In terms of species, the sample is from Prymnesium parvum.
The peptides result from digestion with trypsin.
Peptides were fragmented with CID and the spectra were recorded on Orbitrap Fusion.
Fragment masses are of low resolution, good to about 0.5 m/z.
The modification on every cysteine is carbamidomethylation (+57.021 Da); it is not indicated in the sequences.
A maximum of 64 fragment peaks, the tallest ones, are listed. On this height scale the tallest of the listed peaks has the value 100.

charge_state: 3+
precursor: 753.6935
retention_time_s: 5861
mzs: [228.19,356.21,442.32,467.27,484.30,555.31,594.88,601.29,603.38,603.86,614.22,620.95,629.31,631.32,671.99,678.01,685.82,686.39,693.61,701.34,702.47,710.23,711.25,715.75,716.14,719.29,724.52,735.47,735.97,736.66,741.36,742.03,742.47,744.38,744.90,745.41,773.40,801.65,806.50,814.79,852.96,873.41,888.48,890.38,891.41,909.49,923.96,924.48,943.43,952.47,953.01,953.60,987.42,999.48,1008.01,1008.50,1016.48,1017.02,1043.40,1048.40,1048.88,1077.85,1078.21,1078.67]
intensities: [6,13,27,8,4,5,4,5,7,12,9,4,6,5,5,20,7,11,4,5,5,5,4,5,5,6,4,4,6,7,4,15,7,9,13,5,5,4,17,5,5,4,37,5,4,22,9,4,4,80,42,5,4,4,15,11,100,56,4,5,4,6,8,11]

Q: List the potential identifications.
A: NLQGAFEEGFMTKPEYELR
P(correct): 99%

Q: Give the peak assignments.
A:
* 1016.48 = y17++
* 952.47 = y16++
* 888.48 = y14++
* 806.50 = y6
* 356.21 = b3
* 603.86 = b11-H2O++
* 614.22 = b6-NH3
* 923.96 = y15++
* 467.27 = b5-NH3
* 685.82 = y11++
* 228.19 = b2
* 631.32 = b6
* 484.30 = b5